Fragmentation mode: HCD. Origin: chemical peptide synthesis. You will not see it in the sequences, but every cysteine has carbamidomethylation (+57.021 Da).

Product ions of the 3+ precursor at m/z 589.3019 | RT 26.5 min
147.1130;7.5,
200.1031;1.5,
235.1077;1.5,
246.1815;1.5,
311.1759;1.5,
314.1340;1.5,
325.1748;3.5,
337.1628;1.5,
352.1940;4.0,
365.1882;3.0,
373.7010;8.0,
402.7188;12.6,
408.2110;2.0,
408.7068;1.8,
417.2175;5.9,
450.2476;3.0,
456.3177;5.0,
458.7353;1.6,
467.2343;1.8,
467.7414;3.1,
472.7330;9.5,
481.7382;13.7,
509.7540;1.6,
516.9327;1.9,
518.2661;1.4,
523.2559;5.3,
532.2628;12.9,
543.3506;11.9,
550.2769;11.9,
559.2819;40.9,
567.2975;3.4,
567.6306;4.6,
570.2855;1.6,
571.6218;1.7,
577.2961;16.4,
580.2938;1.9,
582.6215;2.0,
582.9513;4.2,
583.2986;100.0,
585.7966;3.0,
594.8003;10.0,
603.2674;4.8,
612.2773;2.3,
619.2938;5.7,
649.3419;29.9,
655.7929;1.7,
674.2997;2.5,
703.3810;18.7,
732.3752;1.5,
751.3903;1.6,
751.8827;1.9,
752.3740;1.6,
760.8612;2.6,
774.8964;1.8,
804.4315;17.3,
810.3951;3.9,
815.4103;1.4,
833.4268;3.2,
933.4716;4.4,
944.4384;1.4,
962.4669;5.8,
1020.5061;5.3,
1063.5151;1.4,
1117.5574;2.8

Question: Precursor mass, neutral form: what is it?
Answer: 1764.884 Da, where the mass equals 3 times (m/z − 1.00728).

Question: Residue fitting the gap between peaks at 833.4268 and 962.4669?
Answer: The gap amounts to 129.0401; the matching residue is glutamate (E) at residue mass 129.0426.

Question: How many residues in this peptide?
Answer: 16 residues in total.

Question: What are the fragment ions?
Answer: 583.2986 [prec-H2O^3+]; 559.2819 [y10^2+]; 649.3419 [b6]; 703.3810 [y6]; 804.4315 [y7]; 481.7382 [b9^2+]; 532.2628 [b10^2+]; 402.7188 [y7^2+]; 550.2769 [y10-H2O^2+]; 543.3506 [y5]; 594.8003 [y11^2+]; 472.7330 [b9-H2O^2+]; 373.7010 [b7^2+]; 147.1130 [y1]; 417.2175 [b8^2+]; 962.4669 [b9]; 1020.5061 [y9]; 523.2559 [b10-H2O^2+]; 456.3177 [y4]; 603.2674 [b11-H2O^2+]; 933.4716 [y8]; 352.1940 [y6^2+]; 810.3951 [b15^2+]; 325.1748 [b6^2+]; 833.4268 [b8]; 450.2476 [b4]; 585.7966 [y11-H2O^2+]; 365.1882 [b7-NH3^2+]; 1117.5574 [y10]; 760.8612 [b14^2+]; 612.2773 [b11^2+]; 408.2110 [b8-H2O^2+]; 467.2343 [y8^2+]; 408.7068 [b8-NH3^2+]; 774.8964 [y14-H2O^2+]; 655.7929 [b12^2+]; 200.1031 [b2]; 246.1815 [y2]; 314.1340 [int PSE]; 337.1628 [b3]; 815.4103 [b8-H2O]; 1063.5151 [b10]

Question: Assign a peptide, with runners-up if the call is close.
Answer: AQHLQAPSETCSPLVK
Estimated probability: 99%

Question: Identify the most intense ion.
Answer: That peak, m/z 583.2986, is prec-H2O^3+: the whole peptide after loss of water.

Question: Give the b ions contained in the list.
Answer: b2, b3, b4, b6, b7, b8, b9, b10, b11, b12, b14 and b15.

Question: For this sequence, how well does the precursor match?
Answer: Calc. m/z 589.3016, error +0.6 ppm.

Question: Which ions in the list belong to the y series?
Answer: y1, y2, y4, y5, y6, y7, y8, y9, y10 and y11.